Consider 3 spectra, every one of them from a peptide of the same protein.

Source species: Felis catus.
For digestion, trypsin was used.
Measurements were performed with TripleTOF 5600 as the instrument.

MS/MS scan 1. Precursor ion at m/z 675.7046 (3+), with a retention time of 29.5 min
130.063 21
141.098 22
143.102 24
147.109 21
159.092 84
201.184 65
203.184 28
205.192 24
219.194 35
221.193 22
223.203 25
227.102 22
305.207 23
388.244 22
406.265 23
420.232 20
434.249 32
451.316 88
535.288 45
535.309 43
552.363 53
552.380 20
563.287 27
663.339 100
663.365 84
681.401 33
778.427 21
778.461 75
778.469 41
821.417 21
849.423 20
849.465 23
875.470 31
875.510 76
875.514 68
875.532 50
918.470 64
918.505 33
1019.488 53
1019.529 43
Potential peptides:
1. [iTRAQ8plex]-TEQWSTLPPETK[iTRAQ8plex] 99%
What each peak is: 451.316 [y1] | 552.363 [y2] | 681.401 [y3] | 778.461 [y4] | 875.514 [y5] | 406.265 [b1] | 535.309 [b2] | 663.365 [b3] | 918.470 [b5-H2O] | 1019.529 [b6-H2O] | 227.102 [int. PE] | 159.092 [W immonium]

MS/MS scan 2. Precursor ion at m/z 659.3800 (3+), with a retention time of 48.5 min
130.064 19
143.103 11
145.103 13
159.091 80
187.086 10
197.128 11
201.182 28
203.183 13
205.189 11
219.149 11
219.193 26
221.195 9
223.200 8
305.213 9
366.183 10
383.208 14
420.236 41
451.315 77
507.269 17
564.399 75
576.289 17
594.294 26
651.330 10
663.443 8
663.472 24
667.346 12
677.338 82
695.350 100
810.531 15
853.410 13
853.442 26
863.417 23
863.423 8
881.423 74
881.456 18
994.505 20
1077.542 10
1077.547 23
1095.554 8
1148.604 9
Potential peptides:
1. [iTRAQ8plex]-DSSTWLTAFVLK[iTRAQ8plex] 99%
What each peak is: 451.315 [y1] | 564.399 [y2] | 663.472 [y3] | 810.531 [y4] | 420.236 [b1] | 507.269 [b2] | 594.294 [b3] | 695.350 [b4] | 881.423 [b5] | 994.505 [b6] | 1095.554 [b7] | 576.289 [b3-H2O] | 677.338 [b4-H2O] | 863.417 [b5-H2O] | 1077.547 [b7-H2O] | 159.091 [W immonium] | 305.213 [tag ion]

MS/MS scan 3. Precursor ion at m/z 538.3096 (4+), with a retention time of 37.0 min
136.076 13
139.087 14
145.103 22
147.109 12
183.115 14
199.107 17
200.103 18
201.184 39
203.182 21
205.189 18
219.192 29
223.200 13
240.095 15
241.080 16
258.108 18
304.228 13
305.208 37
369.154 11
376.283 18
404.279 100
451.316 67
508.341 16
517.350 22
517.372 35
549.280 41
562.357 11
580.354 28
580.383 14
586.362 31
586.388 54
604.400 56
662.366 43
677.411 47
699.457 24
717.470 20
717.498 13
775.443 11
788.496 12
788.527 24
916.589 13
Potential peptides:
1. [iTRAQ8plex]-VLSLAQEQVGGSPEK[iTRAQ8plex] 99%
What each peak is: 451.316 [y1] | 580.354 [y2] | 677.411 [y3] | 404.279 [b1] | 517.372 [b2] | 604.400 [b3] | 717.470 [b4] | 788.527 [b5] | 916.589 [b6] | 562.357 [y2-H2O] | 586.388 [b3-H2O] | 699.457 [b4-H2O] | 376.283 [a1] | 200.103 [int. AQ] | 240.095 [int. QE-H2O] | 258.108 [int. QE]

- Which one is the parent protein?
  C4a anaphylatoxin (A0ABI7YU38).